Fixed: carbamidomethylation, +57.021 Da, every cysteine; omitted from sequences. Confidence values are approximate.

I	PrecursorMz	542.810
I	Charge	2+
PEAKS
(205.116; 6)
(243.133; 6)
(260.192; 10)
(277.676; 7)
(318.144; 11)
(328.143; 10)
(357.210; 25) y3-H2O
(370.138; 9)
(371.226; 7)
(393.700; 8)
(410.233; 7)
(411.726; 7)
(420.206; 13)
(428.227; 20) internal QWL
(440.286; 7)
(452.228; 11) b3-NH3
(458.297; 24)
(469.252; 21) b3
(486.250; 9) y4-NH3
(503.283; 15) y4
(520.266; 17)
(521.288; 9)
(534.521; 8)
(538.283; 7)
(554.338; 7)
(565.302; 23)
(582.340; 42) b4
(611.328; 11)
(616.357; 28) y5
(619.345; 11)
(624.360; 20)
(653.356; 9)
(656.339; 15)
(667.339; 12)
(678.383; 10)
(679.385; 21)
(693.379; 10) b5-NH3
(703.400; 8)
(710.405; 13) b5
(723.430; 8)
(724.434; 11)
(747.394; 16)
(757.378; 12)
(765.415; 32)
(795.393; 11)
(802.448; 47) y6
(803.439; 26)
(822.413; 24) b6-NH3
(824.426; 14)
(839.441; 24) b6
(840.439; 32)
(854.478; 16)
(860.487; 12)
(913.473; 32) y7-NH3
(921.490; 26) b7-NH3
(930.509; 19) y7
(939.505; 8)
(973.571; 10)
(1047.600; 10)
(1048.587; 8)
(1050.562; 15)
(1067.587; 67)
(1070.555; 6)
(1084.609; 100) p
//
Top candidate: [+26.0157]-KQWLQEVK (85%)
Monoisotopic mass: 1083.6077 Da
Cleavages seen: 6 of 7
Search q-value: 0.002
Source protein: Aspartate aminotransferase, mitochondrial (Got2, P05202)
Species: Mus musculus
Neutral mass: 1083.605 Da
Order not shown by the fragments: V7-K8

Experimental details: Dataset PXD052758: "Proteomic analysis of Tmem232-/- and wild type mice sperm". Sample from Mus musculus. The sample: material: sperm from caudal epididymis; time: 8 weeks old; multiplexed genotypes: Tmem232 knockout and wild type. Digestion of the proteins employed trypsin. Spectrometer: timsTOF Pro. The peak lists were processed by MaxQuant, which moves fragments of known charge to their 1+ m/z.